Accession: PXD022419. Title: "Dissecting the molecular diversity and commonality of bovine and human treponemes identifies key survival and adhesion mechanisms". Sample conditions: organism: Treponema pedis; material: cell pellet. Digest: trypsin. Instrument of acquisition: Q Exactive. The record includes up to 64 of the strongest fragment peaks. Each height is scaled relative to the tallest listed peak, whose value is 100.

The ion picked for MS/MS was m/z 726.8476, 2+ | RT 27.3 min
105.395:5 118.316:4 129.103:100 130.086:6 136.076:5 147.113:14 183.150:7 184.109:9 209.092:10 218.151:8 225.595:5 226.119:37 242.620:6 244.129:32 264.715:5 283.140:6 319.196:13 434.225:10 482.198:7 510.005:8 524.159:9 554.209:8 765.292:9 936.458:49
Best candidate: DKTGDPLYEDTAK (99%)
Elemental formula: C62H97N15O25; Intensity explained: 74%; Bond coverage: 6 of 12; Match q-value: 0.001; Neutral mass: 1451.681 Da; Residues the ladder does not order: D1-K2, T3-D5, P6-E9
Ion assignments:
mz,ion
129.103,y1-H2O+
130.086,y1-NH3+
136.076,immonium Y
147.113,y1+
218.151,y2+
226.119,b2-H2O+
244.129,b2+
319.196,y3+
434.225,y4+
936.458,y8+